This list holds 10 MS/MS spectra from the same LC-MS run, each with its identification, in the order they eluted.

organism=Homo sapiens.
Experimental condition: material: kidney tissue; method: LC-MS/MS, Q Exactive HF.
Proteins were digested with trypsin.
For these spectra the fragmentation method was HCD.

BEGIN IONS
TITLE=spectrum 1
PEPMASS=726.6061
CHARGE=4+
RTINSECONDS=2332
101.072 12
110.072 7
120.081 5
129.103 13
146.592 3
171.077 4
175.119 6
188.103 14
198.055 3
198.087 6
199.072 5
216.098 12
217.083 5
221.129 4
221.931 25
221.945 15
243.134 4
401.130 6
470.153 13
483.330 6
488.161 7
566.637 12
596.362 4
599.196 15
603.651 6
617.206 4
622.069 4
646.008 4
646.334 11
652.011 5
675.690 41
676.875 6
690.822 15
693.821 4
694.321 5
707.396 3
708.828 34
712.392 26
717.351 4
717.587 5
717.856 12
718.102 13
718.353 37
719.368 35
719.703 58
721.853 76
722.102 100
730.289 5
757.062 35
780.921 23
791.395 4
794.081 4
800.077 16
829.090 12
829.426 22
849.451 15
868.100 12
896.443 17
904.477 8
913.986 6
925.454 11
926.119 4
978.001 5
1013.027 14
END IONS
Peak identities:
mz,ion
175.12,y1 +R
596.36,y5
676.88,y15^2
712.39,y16^2 +A
780.92,y17^2 +H
849.45,y18^2 +H
566.64,y18^3
652.01,y20^3 +QQ
1013.03,y21^2 +A
675.69,y21^3
719.37,y22^3 +M
757.06,y23^3 +L
800.08,y24^3 +E
829.09,y25^3 +S
896.44,y27^3 +SD
925.45,y28^3 +S
216.10,b2 +QS
707.40,y7-17
904.48,y19-18^2
198.09,b2-18
199.07,b2-17
401.13,b4-17
488.16,b5-17
617.21,b6-17
730.29,b7-17
101.07,a1
188.10,a2
721.85,p-18^4
722.10,p-17^4
217.08,int. SE
243.13,int. EL
110.07,imm(H)
719.70,y22^3+i
829.43,y25^3+i
Hits:
1. QSSDSELMAQQHHAASAGLASAAGPARPR with an M+1 precursor, 0.90
PTMs: none
Monoisotopic mass: 2901.3900 Da
Share of listed intensity explained: 68%
From protein: SH3 and multiple ankyrin repeat domains protein 3 (SHANK3, Q9BYB0)
Organism: Homo sapiens

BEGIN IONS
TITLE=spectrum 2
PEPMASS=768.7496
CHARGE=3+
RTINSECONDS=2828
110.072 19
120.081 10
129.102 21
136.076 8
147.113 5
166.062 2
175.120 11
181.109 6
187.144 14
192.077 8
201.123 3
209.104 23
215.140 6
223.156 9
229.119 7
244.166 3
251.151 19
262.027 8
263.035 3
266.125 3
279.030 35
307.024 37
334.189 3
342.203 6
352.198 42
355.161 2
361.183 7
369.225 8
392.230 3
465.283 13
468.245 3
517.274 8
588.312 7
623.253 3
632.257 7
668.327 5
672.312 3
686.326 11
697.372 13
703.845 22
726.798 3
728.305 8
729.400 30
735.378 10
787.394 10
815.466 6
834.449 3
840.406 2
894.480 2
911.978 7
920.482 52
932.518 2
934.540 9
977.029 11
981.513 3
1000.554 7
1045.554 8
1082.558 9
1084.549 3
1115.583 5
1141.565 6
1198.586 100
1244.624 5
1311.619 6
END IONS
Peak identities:
mz,ion
147.11,y1 +K
729.40,y6
1000.55,y9 +GTL
1115.58,y10 +D
1244.62,y11 +E
920.48,y16^2
977.03,y17^2 +L
1045.55,y18^2 +H
697.37,y18^3
215.14,b2 +TI
352.20,b3 +H
465.28,b4 +L
932.52,b8
129.10,y1-18
911.98,y16-17^2
334.19,b3-18
187.14,a2
355.16,int. PEQ
468.25,int. LPEQ
110.07,imm(H)
Hits:
1. TIHLPEQLKEDGTLPTNNRK, 0.90
PTMs: none
Monoisotopic mass: 2303.2234 Da
Precursor error: +1.6 ppm
Share of listed intensity explained: 36%
From protein: Testis-expressed protein 10 (TEX10, Q9NXF1)
Organism: Homo sapiens

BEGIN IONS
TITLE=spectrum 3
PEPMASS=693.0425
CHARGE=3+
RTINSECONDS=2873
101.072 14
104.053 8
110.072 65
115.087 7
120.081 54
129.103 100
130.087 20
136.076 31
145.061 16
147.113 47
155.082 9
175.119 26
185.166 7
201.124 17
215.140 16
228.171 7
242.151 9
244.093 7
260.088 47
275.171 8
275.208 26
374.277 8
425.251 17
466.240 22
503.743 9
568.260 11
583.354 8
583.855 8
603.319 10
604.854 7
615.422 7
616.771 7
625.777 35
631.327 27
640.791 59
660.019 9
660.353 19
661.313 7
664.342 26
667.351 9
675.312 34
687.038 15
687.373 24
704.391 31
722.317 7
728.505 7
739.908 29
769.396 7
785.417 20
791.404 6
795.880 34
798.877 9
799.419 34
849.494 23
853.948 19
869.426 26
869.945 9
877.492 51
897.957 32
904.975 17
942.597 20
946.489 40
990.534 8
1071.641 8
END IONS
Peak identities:
mz,ion
147.11,y1 +K
275.21,y2 +K
374.28,y3 +V
615.42,y5 +QI
728.51,y6 +I
942.60,y8 +DV
1071.64,y9 +E
604.85,y10^2 +H
785.42,y13^2 +TME
853.95,y14^2 +H
603.32,y15^3 +T
660.02,y17^3 +GL
869.43,b8
503.74,b9^2 +H
568.26,b10^2 +E
625.78,b11^2 +D
675.31,b12^2 +V
795.88,b14^2 +IQ
130.09,y1-17
616.77,b11-18^2
129.10,a2
687.04,p-18^3
687.37,p-17^3
215.14,int. LT
228.17,int. VK
242.15,int. IQ
101.07,imm(Q)
104.05,imm(M)
110.07,imm(H)
660.35,y17^3+i
Hits:
1. VGLTHTMEHEDVIQIVKK, 0.99
PTMs: none
Monoisotopic mass: 2076.1038 Da
Precursor error: +0.9 ppm
Share of listed intensity explained: 47%
From protein: Developmentally-regulated GTP-binding protein 2 (DRG2, P55039)
Organism: Homo sapiens

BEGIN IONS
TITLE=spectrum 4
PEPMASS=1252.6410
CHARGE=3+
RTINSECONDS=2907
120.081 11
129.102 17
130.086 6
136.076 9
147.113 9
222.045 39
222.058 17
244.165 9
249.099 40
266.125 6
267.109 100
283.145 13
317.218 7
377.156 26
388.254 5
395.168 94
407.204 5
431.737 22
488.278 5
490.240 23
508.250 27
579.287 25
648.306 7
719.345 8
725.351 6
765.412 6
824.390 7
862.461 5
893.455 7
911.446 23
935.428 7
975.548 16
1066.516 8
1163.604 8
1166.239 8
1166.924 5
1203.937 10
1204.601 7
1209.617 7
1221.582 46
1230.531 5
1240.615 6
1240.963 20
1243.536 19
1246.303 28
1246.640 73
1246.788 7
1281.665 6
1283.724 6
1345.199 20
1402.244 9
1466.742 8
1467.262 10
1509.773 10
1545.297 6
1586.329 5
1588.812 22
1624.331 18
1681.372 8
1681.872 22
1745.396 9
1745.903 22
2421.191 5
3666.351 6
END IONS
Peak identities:
mz,ion
147.11,y1 +K
317.22,y3 +GL
388.25,y4 +A
893.46,y17^2
1345.20,y26^2
1509.77,y29^2 +SEL
1545.30,y30^2 +A
1588.81,y31^2 +S
1624.33,y32^2 +A
1163.60,y34^3 +QL
267.11,b2 +EH
395.17,b3 +Q
508.25,b4 +L
579.29,b5 +A
824.39,b8 +SAS
1066.52,b10 +EL
129.10,y1-18
130.09,y1-17
249.10,b2-18
377.16,b3-18
490.24,b4-18
648.31,b6-18
719.35,b7-18
935.43,b9-18
1246.30,p-18^3
1246.64,p-17^3
266.13,int. HQ
Hits:
1. EHQLASASELPLGSRPAPQPPVPRPEHC[Carbamidomethyl]EGAAAGLK with an M+1 precursor, 0.90
PTMs: carbamidomethylation on C28
Monoisotopic mass: 3753.9009 Da
Share of listed intensity explained: 58%
From protein: Protein ZNRD2 (ZNRD2, O60232)
Organism: Homo sapiens

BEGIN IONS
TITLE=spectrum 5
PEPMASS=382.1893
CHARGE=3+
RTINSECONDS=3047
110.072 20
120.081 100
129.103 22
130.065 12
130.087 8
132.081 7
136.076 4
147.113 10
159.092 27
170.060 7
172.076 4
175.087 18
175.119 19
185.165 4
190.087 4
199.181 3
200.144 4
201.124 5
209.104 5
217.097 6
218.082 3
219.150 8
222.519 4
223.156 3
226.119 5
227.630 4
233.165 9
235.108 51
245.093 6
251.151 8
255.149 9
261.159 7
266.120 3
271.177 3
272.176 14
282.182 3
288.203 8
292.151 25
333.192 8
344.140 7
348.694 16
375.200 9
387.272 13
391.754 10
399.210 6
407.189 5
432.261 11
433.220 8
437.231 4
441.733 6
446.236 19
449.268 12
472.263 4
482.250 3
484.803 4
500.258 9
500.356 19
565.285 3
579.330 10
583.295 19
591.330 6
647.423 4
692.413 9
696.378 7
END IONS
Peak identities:
mz,ion
147.11,y1 +K
261.16,y2 +N
375.20,y3 +N
446.24,y4 +A
583.30,y5 +H
292.15,y5^2
696.38,y6 +L
348.69,y6^2
441.73,y7^2 +W
129.10,y1-18
130.09,y1-17
433.22,y7-17^2
245.09,b2-18
235.11,a2
209.10,int. HA
223.16,int. LH-28
251.15,int. LH
437.23,int. WLH
110.07,imm(H)
120.08,imm(F)
159.09,imm(W)
Hits:
1. DFWLHANNK, 0.99
PTMs: none
Monoisotopic mass: 1143.5461 Da
Precursor error: -0.1 ppm
Share of listed intensity explained: 55%
From protein: Interleukin-33 (IL33, O95760)
Organism: Homo sapiens

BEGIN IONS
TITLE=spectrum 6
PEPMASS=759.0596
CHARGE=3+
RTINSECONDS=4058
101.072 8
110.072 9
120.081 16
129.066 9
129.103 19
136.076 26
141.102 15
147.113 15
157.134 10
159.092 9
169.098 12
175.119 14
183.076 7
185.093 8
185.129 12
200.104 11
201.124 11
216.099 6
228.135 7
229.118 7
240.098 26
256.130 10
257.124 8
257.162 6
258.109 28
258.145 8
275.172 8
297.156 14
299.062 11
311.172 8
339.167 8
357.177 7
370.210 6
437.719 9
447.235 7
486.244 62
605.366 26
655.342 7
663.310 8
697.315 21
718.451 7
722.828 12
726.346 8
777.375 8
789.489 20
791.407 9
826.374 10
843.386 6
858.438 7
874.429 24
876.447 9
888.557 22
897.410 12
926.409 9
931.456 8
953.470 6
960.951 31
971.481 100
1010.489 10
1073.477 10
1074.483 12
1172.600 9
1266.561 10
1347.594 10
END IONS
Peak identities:
mz,ion
147.11,y1 +K
275.17,y2 +Q
777.38,y7
874.43,y8 +P
437.72,y8^2
971.48,y9 +P
486.24,y9^2
200.10,b2 +AQ
257.12,b3 +G
370.21,b4 +L
876.45,b8
129.10,y1-18
257.16,y2-18
258.15,y2-17
953.47,y9-18
183.08,b2-17
240.10,b3-17
858.44,b8-18
1172.60,b11-18
256.13,int. PGT
101.07,imm(Q)
136.08,imm(Y)
Hits:
1. AQGLYETINVTIPPGTQTDQK with an M+1 precursor, 0.90
PTMs: none
Monoisotopic mass: 2273.1539 Da
Share of listed intensity explained: 44%
From protein: DnaJ homolog subfamily A member 3, mitochondrial (DNAJA3, Q96EY1)
Organism: Homo sapiens

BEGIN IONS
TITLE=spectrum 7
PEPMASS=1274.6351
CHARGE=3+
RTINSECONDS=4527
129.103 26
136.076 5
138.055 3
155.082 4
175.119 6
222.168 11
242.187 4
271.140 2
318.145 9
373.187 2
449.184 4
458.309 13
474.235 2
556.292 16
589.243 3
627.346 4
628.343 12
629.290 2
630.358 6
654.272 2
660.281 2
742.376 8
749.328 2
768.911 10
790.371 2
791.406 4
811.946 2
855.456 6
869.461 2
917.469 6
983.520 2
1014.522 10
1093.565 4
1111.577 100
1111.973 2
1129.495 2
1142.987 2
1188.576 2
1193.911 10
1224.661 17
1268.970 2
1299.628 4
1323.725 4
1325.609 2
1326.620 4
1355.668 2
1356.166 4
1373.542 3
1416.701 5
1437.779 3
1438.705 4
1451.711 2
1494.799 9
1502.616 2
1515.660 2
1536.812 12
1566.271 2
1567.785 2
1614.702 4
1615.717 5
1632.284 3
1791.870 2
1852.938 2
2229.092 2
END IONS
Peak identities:
mz,ion
175.12,y1 +R
458.31,y4 +IGI
630.36,y6 +GD
917.47,y9 +GTE
1014.52,y10 +P
1111.58,y11 +P
556.29,y11^2
1224.66,y12 +L
1323.73,y13 +V
1437.78,y14 +N
1494.80,y15 +G
811.95,y16^2 +K
869.46,y17^2 +D
1852.94,y18 +D
983.52,y19^2 +I
1451.71,y27^2
1566.27,y30^2 +GTA
1193.91,y34^3
242.19,b2 +IK
1515.66,b14
1355.67,b25^2
742.38,y7-17
1093.57,y11-18
749.33,b14-18^2
155.08,int. PG
271.14,int. GNV
318.15,int. PGY
449.18,int. PGYM
136.08,imm(Y)
1356.17,b25^2+i
Hits:
1. IKPGYMGTAASC[Carbamidomethyl]YDVQIIDDKGNVLPPGTEGDIGIR with an M+1 precursor, 0.90
PTMs: carbamidomethylation on C12
Monoisotopic mass: 3819.8812 Da
Share of listed intensity explained: 63%
From protein: Acyl-coenzyme A synthetase ACSM2A, mitochondrial (ACSM2A, Q08AH3)
Organism: Homo sapiens

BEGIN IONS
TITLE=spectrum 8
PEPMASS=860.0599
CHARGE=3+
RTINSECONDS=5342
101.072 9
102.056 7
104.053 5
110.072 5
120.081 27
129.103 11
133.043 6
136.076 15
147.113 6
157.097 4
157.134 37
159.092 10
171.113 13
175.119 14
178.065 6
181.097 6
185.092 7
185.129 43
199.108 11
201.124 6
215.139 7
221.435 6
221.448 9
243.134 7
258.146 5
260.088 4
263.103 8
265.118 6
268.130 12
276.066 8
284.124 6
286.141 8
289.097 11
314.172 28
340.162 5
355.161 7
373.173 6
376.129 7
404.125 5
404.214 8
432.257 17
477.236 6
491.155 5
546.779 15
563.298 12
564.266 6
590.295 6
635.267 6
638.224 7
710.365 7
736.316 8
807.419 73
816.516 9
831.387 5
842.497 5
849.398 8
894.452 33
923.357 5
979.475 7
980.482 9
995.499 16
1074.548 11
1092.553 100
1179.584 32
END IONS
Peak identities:
mz,ion
175.12,y1 +R
432.26,y4 +GSL
563.30,y5 +M
710.37,y6 +F
807.42,y7 +P
404.21,y7^2
894.45,y8 +S
995.50,y9 +T
1092.55,y10 +P
546.78,y10^2
1179.58,y11 +S
590.30,y11^2
185.13,b2 +AL
314.17,b3 +E
477.24,b4 +Y
564.27,b5 +S
736.32,b7 +N[Deamidated]G
849.40,b8 +I
1074.55,y10-18
831.39,b8-18
157.13,a2
157.10,int. SP-28
171.11,int. GI
181.10,int. PT-18
185.09,int. SP
199.11,int. PT
201.12,int. SL
215.14,int. LE-28
243.13,int. LE
258.15,int. GSL
260.09,int. SN[Deamidated]G
263.10,int. FD
276.07,int. DC[Carbamidomethyl]
286.14,int. N[Deamidated]GI
289.10,int. C[Carbamidomethyl]Q
373.17,int. SN[Deamidated]GI
376.13,int. C[Carbamidomethyl]QS
404.13,int. DC[Carbamidomethyl]Q
491.16,int. DC[Carbamidomethyl]QS
101.07,imm(Q)
102.06,imm(E)
104.05,imm(M)
120.08,imm(F)
133.04,imm(C(cam))
136.08,imm(Y)
Hits:
1. ALEYSN[Deamidated]GIFDC[Carbamidomethyl]QSPTSPFMGSLR, 0.99
PTMs: deamidation on N6 and carbamidomethylation on C11
Monoisotopic mass: 2577.1516 Da
Precursor error: +2.4 ppm
Share of listed intensity explained: 84%
From protein: Liprin-beta-1 (PPFIBP1, Q86W92)
Organism: Homo sapiens

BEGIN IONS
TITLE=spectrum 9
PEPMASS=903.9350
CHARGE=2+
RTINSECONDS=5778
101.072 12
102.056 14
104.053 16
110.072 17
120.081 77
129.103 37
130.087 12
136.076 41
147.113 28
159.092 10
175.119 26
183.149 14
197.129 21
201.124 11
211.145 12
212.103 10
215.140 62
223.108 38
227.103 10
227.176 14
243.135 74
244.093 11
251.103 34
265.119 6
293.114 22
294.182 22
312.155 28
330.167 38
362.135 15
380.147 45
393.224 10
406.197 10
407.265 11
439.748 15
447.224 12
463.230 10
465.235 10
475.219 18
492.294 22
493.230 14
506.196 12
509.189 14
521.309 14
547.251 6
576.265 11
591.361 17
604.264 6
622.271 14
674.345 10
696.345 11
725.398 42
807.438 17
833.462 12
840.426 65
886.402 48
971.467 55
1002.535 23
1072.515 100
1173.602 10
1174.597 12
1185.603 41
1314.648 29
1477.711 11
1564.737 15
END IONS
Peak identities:
mz,ion
147.11,y1 +K
294.18,y2 +F
407.27,y3 +L
521.31,y4 +N
725.40,y6 +GF
840.43,y7 +N[Deamidated]
971.47,y8 +M
1072.52,y9 +T
1185.60,y10 +I
1314.65,y11 +E
1477.71,y12 +Y
1564.74,y13 +S
243.14,b2 +LE
330.17,b3 +S
493.23,b4 +Y
622.27,b5 +E
129.10,y1-18
130.09,y1-17
312.16,b3-18
475.22,b4-18
604.26,b5-18
215.14,a2
465.24,a4
223.11,int. SY-28
251.10,int. SY
265.12,int. YE-28
293.11,int. YE
362.14,int. ESY-18
380.15,int. ESY
406.20,int. YEI
509.19,int. ESYE
102.06,imm(E)
104.05,imm(M)
120.08,imm(F)
136.08,imm(Y)
Hits:
1. LESYEITMN[Deamidated]GFNLFK, 0.99
PTMs: deamidation on N9
Monoisotopic mass: 1805.8546 Da
Precursor error: +0.5 ppm
Share of listed intensity explained: 72%
From protein: Ubiquitin carboxyl-terminal hydrolase 24 (USP24, Q9UPU5)
Organism: Homo sapiens

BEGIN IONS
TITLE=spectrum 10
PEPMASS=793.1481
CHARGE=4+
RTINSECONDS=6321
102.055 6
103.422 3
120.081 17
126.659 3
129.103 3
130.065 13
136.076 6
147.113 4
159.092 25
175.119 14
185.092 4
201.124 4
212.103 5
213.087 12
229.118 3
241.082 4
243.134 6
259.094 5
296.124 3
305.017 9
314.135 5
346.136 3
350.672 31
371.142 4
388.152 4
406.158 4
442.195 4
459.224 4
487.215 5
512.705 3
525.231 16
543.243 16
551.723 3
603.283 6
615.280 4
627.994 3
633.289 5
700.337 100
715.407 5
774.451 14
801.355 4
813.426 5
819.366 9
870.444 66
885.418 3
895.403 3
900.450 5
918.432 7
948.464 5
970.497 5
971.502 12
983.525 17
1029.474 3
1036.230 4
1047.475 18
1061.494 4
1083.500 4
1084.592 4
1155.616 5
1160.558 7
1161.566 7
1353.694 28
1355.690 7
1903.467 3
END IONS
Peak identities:
mz,ion
175.12,y1 +R
603.28,y5
700.34,y6 +P
350.67,y6^2
813.43,y7 +L
870.44,y8 +G
983.53,y9 +L
1353.69,y12 +PSW
948.46,y17^2
259.09,b2 +EE
406.16,b3 +F
633.29,b5 +VQ
819.37,b6 +W
918.43,b7 +V
1047.48,b8 +E
1160.56,b9 +L
241.08,b2-18
388.15,b3-18
487.22,b4-18
615.28,b5-18
801.36,b6-18
1029.47,b8-18
102.06,a1
185.09,int. PS
201.12,int. VE-28
212.10,int. PN
213.09,int. PD
229.12,int. VE
243.13,int. EL
296.12,int. PDT-18
314.14,int. PDT
442.20,int. PDTQ
543.24,int. PDTQT
120.08,imm(F)
159.09,imm(W)
1161.57,b9+i
Hits:
1. EEFVQWVELLPDTQTPSWLGLPNNAER with an M+1 precursor, 0.90
PTMs: none
Monoisotopic mass: 3167.5564 Da
Share of listed intensity explained: 75%
From protein: Cytoplasmic dynein 1 heavy chain 1 (DYNC1H1, Q14204)
Organism: Homo sapiens